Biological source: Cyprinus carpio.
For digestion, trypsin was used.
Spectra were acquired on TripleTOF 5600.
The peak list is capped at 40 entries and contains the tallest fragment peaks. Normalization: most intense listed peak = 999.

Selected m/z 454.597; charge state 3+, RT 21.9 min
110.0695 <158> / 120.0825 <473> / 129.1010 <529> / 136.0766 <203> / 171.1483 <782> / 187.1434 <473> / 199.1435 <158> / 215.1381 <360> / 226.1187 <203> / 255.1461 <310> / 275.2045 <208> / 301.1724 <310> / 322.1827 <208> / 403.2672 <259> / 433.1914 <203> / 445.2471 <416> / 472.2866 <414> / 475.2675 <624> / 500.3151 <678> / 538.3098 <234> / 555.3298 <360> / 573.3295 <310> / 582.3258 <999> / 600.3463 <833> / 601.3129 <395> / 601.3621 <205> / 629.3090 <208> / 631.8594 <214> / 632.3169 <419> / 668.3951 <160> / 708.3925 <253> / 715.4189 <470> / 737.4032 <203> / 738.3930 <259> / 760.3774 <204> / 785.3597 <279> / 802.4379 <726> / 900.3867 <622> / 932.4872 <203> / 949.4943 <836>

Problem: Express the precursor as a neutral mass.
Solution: Applying (m/z − 1.00728) × 3 yields 1360.769 Da.

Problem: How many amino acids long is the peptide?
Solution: The peptide is 12 residues long.

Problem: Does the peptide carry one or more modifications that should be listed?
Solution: No, nothing to report.

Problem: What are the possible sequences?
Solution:
1. VVTLFSNTPQKK, 0.99

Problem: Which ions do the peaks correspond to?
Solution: 275.20 [y2 +KK] | 403.27 [y3 +Q] | 500.32 [y4 +P] | 601.36 [y5 +T] | 715.42 [y6 +N] | 802.44 [y7 +S] | 949.49 [y8 +F] | 475.27 [y8^2] | 582.33 [y10^2 +TL] | 631.86 [y11^2 +V] | 199.14 [b2 +VV] | 129.10 [y1-H2O] | 932.49 [y8-NH3] | 573.33 [y10-H2O^2] | 171.15 [a2] | 187.14 [internal TL-CO] | 215.14 [internal TL] | 226.12 [internal PQ] | 120.08 [immonium F]

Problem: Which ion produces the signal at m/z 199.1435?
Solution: The peak at m/z 199.1435 belongs to b2, i.e. the first 2 residues (VV), charge 1+.

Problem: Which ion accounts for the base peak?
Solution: m/z 582.3258 is y10^2: the last 10 residues (TLFSNTPQKK), charge 2+.

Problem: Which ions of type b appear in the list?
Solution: b2.